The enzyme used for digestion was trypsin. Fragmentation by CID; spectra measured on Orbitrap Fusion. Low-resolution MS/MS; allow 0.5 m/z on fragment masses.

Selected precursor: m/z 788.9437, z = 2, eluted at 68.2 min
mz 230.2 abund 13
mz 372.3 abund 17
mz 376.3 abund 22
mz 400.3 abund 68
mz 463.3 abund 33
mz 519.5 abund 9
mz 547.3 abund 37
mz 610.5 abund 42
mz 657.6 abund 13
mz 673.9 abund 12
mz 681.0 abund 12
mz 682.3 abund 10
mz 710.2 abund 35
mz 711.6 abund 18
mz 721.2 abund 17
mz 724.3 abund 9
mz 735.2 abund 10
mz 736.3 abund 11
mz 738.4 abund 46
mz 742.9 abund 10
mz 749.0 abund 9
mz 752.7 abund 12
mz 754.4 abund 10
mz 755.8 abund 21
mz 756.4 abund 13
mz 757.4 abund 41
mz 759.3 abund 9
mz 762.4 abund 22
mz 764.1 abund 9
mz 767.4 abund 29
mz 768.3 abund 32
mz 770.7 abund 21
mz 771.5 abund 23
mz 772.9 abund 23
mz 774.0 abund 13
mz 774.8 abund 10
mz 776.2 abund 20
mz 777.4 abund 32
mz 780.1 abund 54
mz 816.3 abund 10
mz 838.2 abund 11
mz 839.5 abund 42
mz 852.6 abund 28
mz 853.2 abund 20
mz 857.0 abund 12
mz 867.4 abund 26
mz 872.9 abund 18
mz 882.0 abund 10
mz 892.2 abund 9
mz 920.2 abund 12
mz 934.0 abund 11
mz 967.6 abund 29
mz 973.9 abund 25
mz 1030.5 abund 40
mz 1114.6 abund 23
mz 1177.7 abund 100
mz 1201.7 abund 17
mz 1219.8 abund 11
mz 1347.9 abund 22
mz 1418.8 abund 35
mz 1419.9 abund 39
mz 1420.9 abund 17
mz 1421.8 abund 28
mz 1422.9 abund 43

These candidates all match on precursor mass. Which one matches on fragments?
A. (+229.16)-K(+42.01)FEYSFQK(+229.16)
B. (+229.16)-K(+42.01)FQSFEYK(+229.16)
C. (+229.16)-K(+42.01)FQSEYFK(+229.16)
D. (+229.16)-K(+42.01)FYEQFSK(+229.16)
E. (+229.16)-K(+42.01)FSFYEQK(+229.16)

D; (+229.16)-K(+42.01)FYEQFSK(+229.16). The counts of b and y ions that match are 9 for A, 8 for B, 7 for C, 14 for D and 6 for E.

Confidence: 0.99
Fragment annotation: 372.3 = a1, 376.3 = y1, 400.3 = b1, 463.3 = y2, 547.3 = b2, 610.5 = y3, 710.2 = b3, 738.4 = y4, 780.1 = precursor-18^2, 839.5 = b4, 867.4 = y5, 967.6 = b5, 1030.5 = y6, 1114.6 = b6, 1177.7 = y7, 1201.7 = b7